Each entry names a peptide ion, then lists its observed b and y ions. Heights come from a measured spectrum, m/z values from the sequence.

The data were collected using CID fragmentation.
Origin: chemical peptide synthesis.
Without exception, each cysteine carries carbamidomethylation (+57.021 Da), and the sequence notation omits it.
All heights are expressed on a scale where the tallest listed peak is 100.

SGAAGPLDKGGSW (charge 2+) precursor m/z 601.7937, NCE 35
{205.097, 13} y(1)
{216.098, 16} b(3)
{287.135, 19} b(4)
{292.129, 6} y(2)
{325.151, 1} y(6)++
{344.156, 27} b(5)
{349.151, 2} y(3)
{406.172, 6} y(4)
{430.219, 18} y(8)++
{441.209, 5} b(6)
{456.233, 3} b(11)++
{458.730, 9} y(9)++
{494.248, 28} y(10)++
{499.749, 10} b(12)++
{529.767, 21} y(11)++
{534.267, 21} y(5)
{554.293, 14} b(7)
{558.278, 12} y(12)++
{649.294, 20} y(6)
{669.320, 15} b(8)
{762.378, 4} y(7)
{797.415, 15} b(9)
{854.437, 6} b(10)
{859.431, 100} y(8)
{911.458, 12} b(11)
{916.452, 72} y(9)
{987.489, 17} y(10)
{998.490, 40} b(12)

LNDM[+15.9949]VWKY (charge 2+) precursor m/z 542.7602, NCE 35
{182.081, 44} y(1)
{228.134, 16} b(2)
{298.166, 10} y(4)++
{310.176, 82} y(2)
{343.161, 9} b(3)
{371.683, 2} y(5)++
{429.197, 13} y(6)++
{452.223, 47} b(7)++
{486.218, 10} y(7)++
{490.197, 13} b(4)
{496.255, 62} y(3)
{589.265, 34} b(5)
{595.324, 15} y(4)
{742.359, 15} y(5)
{775.344, 100} b(6)
{857.386, 57} y(6)
{903.439, 70} b(7)
{971.429, 16} y(7)

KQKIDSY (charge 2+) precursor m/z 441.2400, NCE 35
{182.081, 42} y(1)
{269.113, 93} y(2)
{307.187, 1} b(5)++
{350.703, 10} b(6)++
{377.193, 1} y(6)++
{613.367, 100} b(5)
{700.399, 50} b(6)

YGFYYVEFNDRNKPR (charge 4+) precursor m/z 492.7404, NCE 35
{221.092, 5} b(2)
{224.142, 3} y(5)+++
{272.172, 1} y(2)
{335.709, 3} y(5)++
{349.521, 7} y(8)+++
{368.160, 5} b(3)
{393.222, 9} y(6)++
{425.558, 12} y(10)+++
{450.244, 10} y(7)++
{479.913, 10} y(11)+++
{514.310, 2} y(4)
{523.778, 43} y(8)++
{531.224, 8} b(4)
{534.267, 19} y(12)+++
{583.290, 48} y(13)+++
{588.299, 100} y(9)++
{602.297, 59} y(14)+++
{637.834, 33} y(10)++
{694.287, 29} b(5)
{719.365, 16} y(11)++
{793.356, 6} b(6)
{800.897, 6} y(12)++
{922.398, 2} b(7)

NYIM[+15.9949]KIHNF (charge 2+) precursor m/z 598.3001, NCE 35
{278.114, 30} b(2)
{280.129, 22} y(2)
{391.198, 41} b(3)
{403.205, 2} y(6)++
{417.188, 42} y(3)
{458.739, 22} b(7)++
{459.747, 32} y(7)++
{515.761, 100} b(8)++
{530.272, 14} y(4)
{538.233, 13} b(4)
{541.279, 32} y(8)++
{658.367, 23} y(5)
{666.328, 6} b(5)
{779.412, 29} b(6)
{805.403, 61} y(6)
{916.471, 40} b(7)
{918.487, 62} y(7)

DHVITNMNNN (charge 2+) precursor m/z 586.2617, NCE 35
{247.104, 12} y(2)
{253.093, 19} b(2)
{340.672, 6} b(6)++
{352.162, 25} b(3)
{361.147, 31} y(3)
{463.213, 31} b(8)++
{465.246, 81} b(4)
{492.187, 31} y(4)
{520.235, 75} b(9)++
{528.748, 100} y(9)++
{566.293, 31} b(5)
{606.230, 19} y(5)
{680.336, 31} b(6)
{707.278, 56} y(6)
{811.377, 69} b(7)
{925.420, 31} b(8)
{1039.463, 25} b(9)

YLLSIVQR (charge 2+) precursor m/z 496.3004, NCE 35
{175.119, 4} y(1)
{277.155, 55} b(2)
{303.178, 7} y(2)
{358.227, 8} y(6)++
{390.239, 16} b(3)
{402.246, 31} y(3)
{477.271, 7} b(4)
{515.330, 13} y(4)
{590.355, 7} b(5)
{602.362, 52} y(5)
{689.423, 2} b(6)
{715.446, 100} y(6)
{817.482, 3} b(7)
{828.530, 2} y(7)

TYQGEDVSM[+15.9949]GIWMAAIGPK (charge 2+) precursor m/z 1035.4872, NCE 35
{301.187, 7} y(3)
{393.177, 5} b(3)
{414.271, 8} y(4)
{450.198, 2} b(4)
{485.308, 16} y(5)
{493.778, 1} y(9)++
{556.345, 10} y(6)
{579.241, 4} b(5)
{595.807, 5} y(11)++
{639.323, 5} y(12)++
{687.386, 23} y(7)
{688.857, 2} y(13)++
{694.268, 8} b(6)
{746.370, 2} y(14)++
{793.336, 16} b(7)
{810.892, 2} y(15)++
{839.402, 6} y(16)++
{873.465, 80} y(8)
{880.368, 10} b(8)
{903.432, 56} y(17)++
{984.963, 7} y(18)++
{986.549, 14} y(9)
{1027.404, 20} b(9)
{1043.571, 29} y(10)
{1084.425, 7} b(10)
{1190.606, 20} y(11)
{1197.509, 35} b(11)
{1277.638, 100} y(12)
{1376.707, 23} y(13)
{1383.589, 8} b(12)
{1491.733, 25} y(14)
{1514.629, 7} b(13)
{1585.666, 10} b(14)
{1620.776, 6} y(15)
{1656.703, 5} b(15)
{1677.797, 19} y(16)
{1769.787, 21} b(16)
{1805.856, 1} y(17)
{1826.809, 3} b(17)
{1923.862, 1} b(18)